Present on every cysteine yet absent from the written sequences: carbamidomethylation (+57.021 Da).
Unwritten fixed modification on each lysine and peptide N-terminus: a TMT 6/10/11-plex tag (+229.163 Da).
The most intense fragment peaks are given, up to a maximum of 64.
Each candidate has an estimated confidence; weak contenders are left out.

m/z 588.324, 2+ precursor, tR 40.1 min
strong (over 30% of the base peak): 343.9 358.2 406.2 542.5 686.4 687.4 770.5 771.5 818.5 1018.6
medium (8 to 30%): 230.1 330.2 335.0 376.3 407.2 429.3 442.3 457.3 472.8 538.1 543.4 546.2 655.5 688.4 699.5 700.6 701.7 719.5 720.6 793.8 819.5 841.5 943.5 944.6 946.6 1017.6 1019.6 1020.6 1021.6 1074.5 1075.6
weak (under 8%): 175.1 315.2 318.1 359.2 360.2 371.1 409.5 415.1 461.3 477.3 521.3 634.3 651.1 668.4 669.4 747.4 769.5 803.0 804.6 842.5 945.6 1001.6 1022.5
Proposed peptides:
1) QALLDACR (prob. 0.99)
Formula: C46[13C]4H87N14[15N]O15S | Calculated mass: 1174.6331 Da | Share of listed intensity explained: 45% | Bonds covered: 7 of 7 | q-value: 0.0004 | Measured neutral mass: 1174.633 Da
Peaks accounted for:
b5 770.5
y3 406.2
y7 818.5
b5 isotope 771.5
b1 358.2
b3 542.5
b2 429.3
y3 isotope 407.2
b4 655.5
b3 isotope 543.4
y7 isotope 819.5
b6 841.5
a1 330.2
b7 1001.6
y1 175.1
y5 634.3
y6 747.4
y4 521.3
y2-17 318.1
b6 isotope 842.5
b1 isotope 359.2

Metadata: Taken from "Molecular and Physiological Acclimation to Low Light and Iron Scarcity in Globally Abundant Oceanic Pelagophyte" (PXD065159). Species of origin: Pelagomonas calceolata. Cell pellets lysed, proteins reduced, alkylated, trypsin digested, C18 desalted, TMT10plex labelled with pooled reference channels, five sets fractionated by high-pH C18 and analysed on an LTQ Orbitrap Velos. Experimental condition: strain: CCMP1756; material: cells; medium: Aquil synthetic seawater; mixed conditions: iron replete, deplete and resupply at high and low light, day and night, plus pooled reference; fraction: 9. Digestion was done with trypsin. Spectra were acquired by CID fragmentation; the instrument was LTQ Orbitrap Velos. Fragment m/z values are accurate only to about 0.5.